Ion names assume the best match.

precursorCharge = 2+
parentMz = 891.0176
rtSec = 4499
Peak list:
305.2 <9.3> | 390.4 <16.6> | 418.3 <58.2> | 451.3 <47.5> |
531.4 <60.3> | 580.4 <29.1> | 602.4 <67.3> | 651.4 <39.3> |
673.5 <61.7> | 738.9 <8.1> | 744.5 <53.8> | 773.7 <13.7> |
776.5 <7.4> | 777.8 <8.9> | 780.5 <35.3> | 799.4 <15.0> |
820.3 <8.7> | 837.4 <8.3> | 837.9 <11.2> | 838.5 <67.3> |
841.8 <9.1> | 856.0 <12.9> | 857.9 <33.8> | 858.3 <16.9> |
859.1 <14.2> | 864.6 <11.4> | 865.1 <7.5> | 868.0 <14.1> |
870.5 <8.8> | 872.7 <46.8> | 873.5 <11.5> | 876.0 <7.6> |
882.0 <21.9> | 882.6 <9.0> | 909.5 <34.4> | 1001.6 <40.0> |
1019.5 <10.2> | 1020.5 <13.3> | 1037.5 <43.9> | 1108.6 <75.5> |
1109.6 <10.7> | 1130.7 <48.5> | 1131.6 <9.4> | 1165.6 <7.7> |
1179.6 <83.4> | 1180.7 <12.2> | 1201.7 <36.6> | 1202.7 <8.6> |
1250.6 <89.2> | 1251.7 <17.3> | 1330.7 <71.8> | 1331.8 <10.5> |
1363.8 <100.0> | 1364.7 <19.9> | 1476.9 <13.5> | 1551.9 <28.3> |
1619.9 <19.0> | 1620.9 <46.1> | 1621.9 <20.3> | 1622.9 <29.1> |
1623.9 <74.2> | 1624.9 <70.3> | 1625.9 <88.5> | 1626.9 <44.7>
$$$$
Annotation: 451.3: y1, 580.4: y2, 651.4: y3, 780.5: y4, 909.5: y5, 1037.5: y6, 1108.6: y7, 1179.6: y8, 1250.6: y9, 1363.8: y10, 418.3: b1, 531.4: b2, 602.4: b3, 673.5: b4, 744.5: b5, 872.7: b6, 1001.6: b7, 1130.7: b8, 1201.7: b9, 1330.7: b10, 1020.5: y6-NH3, 390.4: a1, 882.0: parent-H2O(2+), 1109.6: y7+i, 1131.6: b8+i, 1180.7: y8+i, 1202.7: b9+i, 1251.7: y9+i, 1331.8: b10+i, 1364.7: y10+i
Assignment: [TMTpro]-LLAAAQEEAEK[TMTpro]
Posterior probability: 99%
Alternatives: none found
Error: -1.2 ppm | Explained intensity: 62% | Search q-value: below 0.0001 | Source protein: Peptide chain release factor 1 (prfA, A0A291QG51) | Position in protein: 280-290 | Neutral mass: 1780.021 Da

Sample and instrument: Species sampled: Streptomyces formicae. Sample conditions: material: whole-cell biomass; medium: SFM agar; time: 5 days growth. The digest was prepared with trypsin. Fragmentation: CID; instrument: Orbitrap Eclipse. Fragment m/z values are accurate only to about 0.5.